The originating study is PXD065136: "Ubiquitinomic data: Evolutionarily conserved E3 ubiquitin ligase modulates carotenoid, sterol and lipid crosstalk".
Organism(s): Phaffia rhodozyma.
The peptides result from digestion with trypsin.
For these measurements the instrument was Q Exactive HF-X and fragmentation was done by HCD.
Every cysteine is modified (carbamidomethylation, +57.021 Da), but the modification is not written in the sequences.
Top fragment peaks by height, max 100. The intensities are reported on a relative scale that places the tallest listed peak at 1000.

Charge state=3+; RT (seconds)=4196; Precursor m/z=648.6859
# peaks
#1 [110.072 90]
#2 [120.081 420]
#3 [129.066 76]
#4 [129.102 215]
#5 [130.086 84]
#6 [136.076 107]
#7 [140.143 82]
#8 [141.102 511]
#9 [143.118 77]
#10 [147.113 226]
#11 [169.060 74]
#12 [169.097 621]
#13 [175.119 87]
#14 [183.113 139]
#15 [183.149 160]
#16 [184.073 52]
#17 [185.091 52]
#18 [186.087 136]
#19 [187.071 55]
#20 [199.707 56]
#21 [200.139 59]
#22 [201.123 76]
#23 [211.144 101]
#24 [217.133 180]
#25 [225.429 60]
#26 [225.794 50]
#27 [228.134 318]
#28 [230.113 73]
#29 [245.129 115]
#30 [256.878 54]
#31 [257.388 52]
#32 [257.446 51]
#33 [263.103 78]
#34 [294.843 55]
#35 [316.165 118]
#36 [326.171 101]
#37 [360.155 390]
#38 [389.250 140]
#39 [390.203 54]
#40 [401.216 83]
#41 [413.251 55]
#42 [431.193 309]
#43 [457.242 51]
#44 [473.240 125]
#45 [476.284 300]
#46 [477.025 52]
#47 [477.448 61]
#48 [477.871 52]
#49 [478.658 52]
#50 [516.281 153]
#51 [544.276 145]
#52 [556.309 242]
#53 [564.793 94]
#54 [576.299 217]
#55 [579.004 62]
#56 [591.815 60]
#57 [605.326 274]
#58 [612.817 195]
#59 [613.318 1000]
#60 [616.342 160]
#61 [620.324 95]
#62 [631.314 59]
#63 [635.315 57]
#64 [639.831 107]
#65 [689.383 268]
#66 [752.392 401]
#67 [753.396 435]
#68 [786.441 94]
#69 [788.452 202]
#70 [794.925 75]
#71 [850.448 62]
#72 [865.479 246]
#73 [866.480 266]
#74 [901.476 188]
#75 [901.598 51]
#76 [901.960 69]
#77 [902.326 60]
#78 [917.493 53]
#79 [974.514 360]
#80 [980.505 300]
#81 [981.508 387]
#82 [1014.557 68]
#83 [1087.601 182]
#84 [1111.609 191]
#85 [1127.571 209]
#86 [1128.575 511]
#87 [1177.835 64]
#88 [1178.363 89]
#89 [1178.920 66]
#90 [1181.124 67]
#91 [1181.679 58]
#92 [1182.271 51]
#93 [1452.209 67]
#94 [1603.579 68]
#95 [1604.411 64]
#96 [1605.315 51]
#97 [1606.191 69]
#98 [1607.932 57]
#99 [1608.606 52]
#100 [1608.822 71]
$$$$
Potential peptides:
1) GAVQTTGK[GG]LGEVINESVK (probable, 90%)
Modifications: a diglycine remnant of ubiquitin on K8
Calculated monoisotopic mass: 1943.0324 Da
Precursor error: +1.8 ppm
Bonds covered: 11 of 17
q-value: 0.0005
Source protein: endopeptidase La (A0A0F7SNY9)
Protein positions: 1028-1045
Protein's organism: Phaffia rhodozyma
Measured neutral mass: 1943.036 Da
Order taken from the database: G1-A2, T6-K8, N14-V17
Fragment matches: 129.066 = b2+ | 129.102 = y1-H2O+ | 130.086 = y1-NH3+ | 147.113 = y1+ | 200.139 = a3+ | 228.134 = b3+ | 457.242 = b5+ | 576.299 = y5+ | 689.383 = y6+ | 788.452 = y7+ | 794.925 = y14++ | 850.448 = y15-NH3++ | 917.493 = y8+ | 974.514 = y9+ | 1087.601 = y10+